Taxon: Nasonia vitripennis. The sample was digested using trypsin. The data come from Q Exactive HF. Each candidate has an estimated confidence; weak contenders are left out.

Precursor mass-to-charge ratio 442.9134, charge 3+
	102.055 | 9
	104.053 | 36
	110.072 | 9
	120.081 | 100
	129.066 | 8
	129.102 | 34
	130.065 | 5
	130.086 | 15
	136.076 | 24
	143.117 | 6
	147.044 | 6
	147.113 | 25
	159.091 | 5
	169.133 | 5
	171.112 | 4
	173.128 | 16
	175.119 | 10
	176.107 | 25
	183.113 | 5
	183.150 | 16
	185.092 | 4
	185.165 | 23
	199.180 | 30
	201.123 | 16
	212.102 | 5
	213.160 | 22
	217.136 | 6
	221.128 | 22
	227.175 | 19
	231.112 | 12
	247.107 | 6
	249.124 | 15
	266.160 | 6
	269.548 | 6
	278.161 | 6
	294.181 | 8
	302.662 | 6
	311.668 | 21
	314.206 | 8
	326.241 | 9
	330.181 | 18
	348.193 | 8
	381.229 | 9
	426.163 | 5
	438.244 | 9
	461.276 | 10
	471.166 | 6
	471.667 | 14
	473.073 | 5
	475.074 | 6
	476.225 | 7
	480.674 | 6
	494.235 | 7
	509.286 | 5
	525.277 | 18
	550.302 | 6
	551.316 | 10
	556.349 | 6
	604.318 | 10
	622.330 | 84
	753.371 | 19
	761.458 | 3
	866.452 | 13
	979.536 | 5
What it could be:
1. FTVLLMPSGPHK [99%]
Modifications: none; Calculated mass: 1325.7166 Da; Error: +1.3 ppm; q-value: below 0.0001; Protein match: Peptidase M24 domain-containing protein (A0A7M7Q978); Species: Nasonia vitripennis; Precursor neutral mass: 1325.718 Da; Order not fixed by the main ion series: F1-T2, P10-H11
Peak annotations: 147.113 y1 | 381.229 y3 | 438.244 y4 | 525.277 y5 | 622.330 y6 | 311.668 y6++ | 753.371 y7 | 866.452 y8 | 979.536 y9 | 249.124 b2 | 348.193 b3 | 461.276 b4 | 129.102 y1-H2O | 130.086 y1-NH3 | 266.160 y2-H2O | 604.318 y6-H2O | 302.662 y6-H2O++ | 231.112 b2-H2O | 330.181 b3-H2O | 556.349 b5-H2O | 221.128 a2 | 173.128 internal TV-CO | 183.113 internal TV-H2O | 185.092 internal PS | 185.165 internal VL-CO | 199.180 internal LL-CO | 201.123 internal TV | 213.160 internal VL | 227.175 internal LL | 314.206 internal TVL | 326.241 internal VLL | 476.225 internal PSGPH | 104.053 Imm-M | 110.072 Imm-H | 120.081 Imm-F